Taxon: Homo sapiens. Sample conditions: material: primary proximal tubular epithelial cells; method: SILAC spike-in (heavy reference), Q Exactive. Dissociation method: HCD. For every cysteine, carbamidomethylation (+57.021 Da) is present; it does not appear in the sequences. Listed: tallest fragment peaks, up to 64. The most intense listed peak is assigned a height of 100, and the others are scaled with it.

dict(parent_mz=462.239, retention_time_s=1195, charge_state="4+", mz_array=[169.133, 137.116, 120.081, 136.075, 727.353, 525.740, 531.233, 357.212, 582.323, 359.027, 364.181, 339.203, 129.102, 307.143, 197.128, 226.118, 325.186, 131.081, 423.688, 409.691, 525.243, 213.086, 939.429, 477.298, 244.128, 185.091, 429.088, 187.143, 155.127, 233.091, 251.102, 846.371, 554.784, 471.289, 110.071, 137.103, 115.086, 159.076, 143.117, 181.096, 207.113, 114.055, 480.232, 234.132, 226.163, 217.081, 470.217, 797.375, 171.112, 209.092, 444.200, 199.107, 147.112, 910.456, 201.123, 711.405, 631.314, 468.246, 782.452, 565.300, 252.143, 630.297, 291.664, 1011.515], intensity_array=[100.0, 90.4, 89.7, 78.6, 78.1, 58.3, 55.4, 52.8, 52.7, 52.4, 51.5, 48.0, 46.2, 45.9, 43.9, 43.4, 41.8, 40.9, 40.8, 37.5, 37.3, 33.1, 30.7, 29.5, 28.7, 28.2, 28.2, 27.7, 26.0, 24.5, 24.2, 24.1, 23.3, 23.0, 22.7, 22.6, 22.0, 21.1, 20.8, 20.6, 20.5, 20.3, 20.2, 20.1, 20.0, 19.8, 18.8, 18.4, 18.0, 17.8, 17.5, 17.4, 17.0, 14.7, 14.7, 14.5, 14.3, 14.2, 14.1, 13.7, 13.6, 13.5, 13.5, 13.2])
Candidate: DKLPQPVQPDPVSHCK via the M+1 peak
Conf.: very likely, 90%
Calculated monoisotopic mass: 1843.9251 Da | Matched intensity: 39% | Protein match: Integrin beta-1 (ITGB1, P05556) | Species: Homo sapiens | Measured neutral mass: 1844.927 Da (M+1 peak) | Order taken from the database: D1-K2, P4-Q5, P6-Q8, P9-D10
Ions assigned: y1+ = 147.112, y2+ = 307.143, y3+ = 444.200, y4+ = 531.233, y5+ = 630.297, y6+ = 727.353, y6++ = 364.181, y8+ = 939.429, y8++ = 470.217, b2+ = 244.128, b3+ = 357.212, b5+ = 582.323, b5++ = 291.664, y1-H2O+ = 129.102, y9-H2O++ = 525.243, y9-NH3++ = 525.740, b2-H2O+ = 226.118, b2-NH3++ = 114.055, b3-H2O+ = 339.203, b5-NH3+ = 565.300, int QPV = 325.186, immonium H = 110.071